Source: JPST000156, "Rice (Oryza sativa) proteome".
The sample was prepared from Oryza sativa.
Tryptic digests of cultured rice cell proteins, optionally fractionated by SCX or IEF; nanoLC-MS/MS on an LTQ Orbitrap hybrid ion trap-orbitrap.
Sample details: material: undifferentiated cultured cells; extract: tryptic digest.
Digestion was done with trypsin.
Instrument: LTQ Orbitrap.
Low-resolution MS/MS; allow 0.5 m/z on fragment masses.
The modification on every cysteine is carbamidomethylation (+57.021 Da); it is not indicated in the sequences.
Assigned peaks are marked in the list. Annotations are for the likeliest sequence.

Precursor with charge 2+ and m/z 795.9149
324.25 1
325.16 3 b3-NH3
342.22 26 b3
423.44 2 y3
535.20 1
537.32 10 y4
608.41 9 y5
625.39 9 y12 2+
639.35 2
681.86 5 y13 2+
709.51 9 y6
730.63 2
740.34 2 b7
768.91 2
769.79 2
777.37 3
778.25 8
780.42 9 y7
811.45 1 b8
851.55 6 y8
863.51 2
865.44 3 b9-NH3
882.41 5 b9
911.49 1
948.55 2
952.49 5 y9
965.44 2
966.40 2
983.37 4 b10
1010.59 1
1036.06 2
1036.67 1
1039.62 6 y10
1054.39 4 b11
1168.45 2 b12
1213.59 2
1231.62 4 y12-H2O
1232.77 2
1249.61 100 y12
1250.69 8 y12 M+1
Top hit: NNIPLSTAATANFTR
Chance of being right: 0.99
Chemical formula: C68H111N21O23
Theoretical neutral mass: 1589.8162 Da
From protein: Proteasome subunit beta type-2 (PBD1, Q9LST6)
Residues: 71-85
Species: Oryza sativa